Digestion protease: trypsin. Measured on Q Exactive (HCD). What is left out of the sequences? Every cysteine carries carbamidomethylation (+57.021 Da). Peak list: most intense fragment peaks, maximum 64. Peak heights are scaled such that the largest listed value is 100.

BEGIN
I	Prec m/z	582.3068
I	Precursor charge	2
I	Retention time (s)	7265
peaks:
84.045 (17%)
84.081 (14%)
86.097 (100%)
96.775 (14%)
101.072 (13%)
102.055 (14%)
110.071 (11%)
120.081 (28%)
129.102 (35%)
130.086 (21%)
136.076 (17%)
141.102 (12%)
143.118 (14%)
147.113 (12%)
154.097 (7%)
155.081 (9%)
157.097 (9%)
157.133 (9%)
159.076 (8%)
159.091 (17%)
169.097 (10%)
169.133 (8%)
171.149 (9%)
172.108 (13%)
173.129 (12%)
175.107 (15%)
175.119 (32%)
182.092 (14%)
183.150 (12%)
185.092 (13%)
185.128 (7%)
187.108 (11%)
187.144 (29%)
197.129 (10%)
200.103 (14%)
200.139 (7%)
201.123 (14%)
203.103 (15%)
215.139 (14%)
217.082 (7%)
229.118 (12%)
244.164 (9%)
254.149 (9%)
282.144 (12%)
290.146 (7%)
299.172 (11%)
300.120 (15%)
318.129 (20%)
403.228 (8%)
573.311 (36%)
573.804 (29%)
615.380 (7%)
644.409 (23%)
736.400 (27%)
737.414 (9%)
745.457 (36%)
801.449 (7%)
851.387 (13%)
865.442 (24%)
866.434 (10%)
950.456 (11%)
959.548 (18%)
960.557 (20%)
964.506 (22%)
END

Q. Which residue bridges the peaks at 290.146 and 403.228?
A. It works out to 113.082, which fits leucine or isoleucine (L/I) (residue mass 113.084).

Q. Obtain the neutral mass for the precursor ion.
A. Neutral mass = 2 × (m/z − 1.00728) = 1162.599 Da.

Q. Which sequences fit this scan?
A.
1) QAVEYGLIDR | 99%

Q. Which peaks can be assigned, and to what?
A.
ion	m/z
Imm-E-H2O	84.045
Imm-L/I	86.097
a_1	101.072
Imm-E	102.055
Imm-Y	136.076
a_2	172.108
y_1	175.119
b_2-H2O	182.092
b_2	200.103
b_3-NH3	282.144
y_2	290.146
b_3	299.172
y_3	403.228
y_6	736.400
y_7	865.442
y_8	964.506

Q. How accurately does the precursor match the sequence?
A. We calculate m/z 582.3064, so the error is +0.7 ppm.

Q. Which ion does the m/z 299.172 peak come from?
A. That's b_3 at m/z 299.172, in other words the first 3 residues (QAV), charge 1+.